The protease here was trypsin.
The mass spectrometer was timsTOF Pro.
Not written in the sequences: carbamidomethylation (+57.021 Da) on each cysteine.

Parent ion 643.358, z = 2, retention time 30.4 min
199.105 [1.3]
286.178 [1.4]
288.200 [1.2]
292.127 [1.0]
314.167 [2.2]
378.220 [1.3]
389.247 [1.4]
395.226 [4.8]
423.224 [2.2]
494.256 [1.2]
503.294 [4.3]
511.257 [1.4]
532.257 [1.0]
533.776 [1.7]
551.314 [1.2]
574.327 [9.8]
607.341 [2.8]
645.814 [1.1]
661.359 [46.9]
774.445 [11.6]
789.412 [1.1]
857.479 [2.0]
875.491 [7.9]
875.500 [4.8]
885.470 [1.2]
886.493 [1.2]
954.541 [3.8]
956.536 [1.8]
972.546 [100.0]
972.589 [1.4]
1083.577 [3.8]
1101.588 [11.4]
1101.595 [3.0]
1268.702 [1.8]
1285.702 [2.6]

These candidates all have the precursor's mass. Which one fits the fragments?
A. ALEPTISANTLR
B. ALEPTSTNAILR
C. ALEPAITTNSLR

Answer: A (ALEPTISANTLR). How many b and y ions match? 10 for A, 6 for B and 5 for C.

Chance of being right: 99%
Ions assigned: y2 = 288.200, y3 = 389.247, y4 = 503.294, y5 = 574.327, y6 = 661.359, y7 = 774.445, y8 = 875.491, y9 = 972.546, y10 = 1101.588, b3 = 314.167, y8-H2O = 857.479, y9-H2O = 954.541, y10-H2O = 1083.577, b5-H2O = 494.256, b6-H2O = 607.341, a3 = 286.178, precursor = 1285.702, internal PT = 199.105